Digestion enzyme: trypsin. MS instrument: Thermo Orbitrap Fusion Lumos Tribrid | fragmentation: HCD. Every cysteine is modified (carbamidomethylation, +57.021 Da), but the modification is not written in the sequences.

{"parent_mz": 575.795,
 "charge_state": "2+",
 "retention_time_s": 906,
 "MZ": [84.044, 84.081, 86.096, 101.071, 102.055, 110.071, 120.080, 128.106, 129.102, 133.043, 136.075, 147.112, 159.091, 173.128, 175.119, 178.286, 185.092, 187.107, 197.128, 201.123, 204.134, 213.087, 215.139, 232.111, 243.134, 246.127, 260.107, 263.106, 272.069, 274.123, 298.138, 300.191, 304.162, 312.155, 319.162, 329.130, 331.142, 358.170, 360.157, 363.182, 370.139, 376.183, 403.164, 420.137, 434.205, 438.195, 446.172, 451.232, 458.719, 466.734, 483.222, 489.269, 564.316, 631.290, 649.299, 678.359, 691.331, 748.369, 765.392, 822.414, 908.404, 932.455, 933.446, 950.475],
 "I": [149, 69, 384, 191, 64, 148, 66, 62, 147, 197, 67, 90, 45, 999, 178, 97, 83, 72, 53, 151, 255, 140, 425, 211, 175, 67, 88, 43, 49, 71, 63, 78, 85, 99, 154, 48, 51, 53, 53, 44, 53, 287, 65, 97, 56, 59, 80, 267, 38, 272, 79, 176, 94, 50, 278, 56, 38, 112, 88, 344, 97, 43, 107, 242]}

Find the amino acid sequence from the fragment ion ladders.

Neutral mass 1149.575 Da (precursor m/z 575.795, 2+).

y fragments, read from the C-terminus, starting with one water and one proton (19.018):
y1 175.119: +156.101 = R
y2 304.162: +129.043 = E
y3 451.232: +147.070 = F
y4 564.316: +113.084 = L/I
y5 678.359: +114.043 = N
y6 765.392: +87.033 = S
y7 822.414: +57.022 = G
y8 950.475: +128.061 = Q
From the last y ion up to MH+: 200.11 = a mass that would fit L/I + S, or T + V

Putting the steps together: {200.11}QGSNLFER. This is not a full sequence. I and L are not distinguished.

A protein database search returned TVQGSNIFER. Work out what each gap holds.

- TV: calculated 200.116, observed 200.11
Peptide mass: 1149.578 Da (calculated).

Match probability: 99%
Fragment ions: y_1 +R 175.12, y_2 +E 304.16, y_3 +F 451.23, y_4 +I 564.32, y_5 +N 678.36, y_6 +S 765.39, y_7 +G 822.41, y_8 +Q 950.48, b_2 +TV 201.12, y_3-NH3 434.21, y_6-NH3 748.37, y_8-H2O 932.46, y_8-NH3 933.45, y_8-H2O(2+) 466.73, b_3-NH3 312.16, a_2 173.13, immonium E-H2O 84.04, immonium L/I 86.10, immonium Q 101.07, immonium E 102.06, immonium F 120.08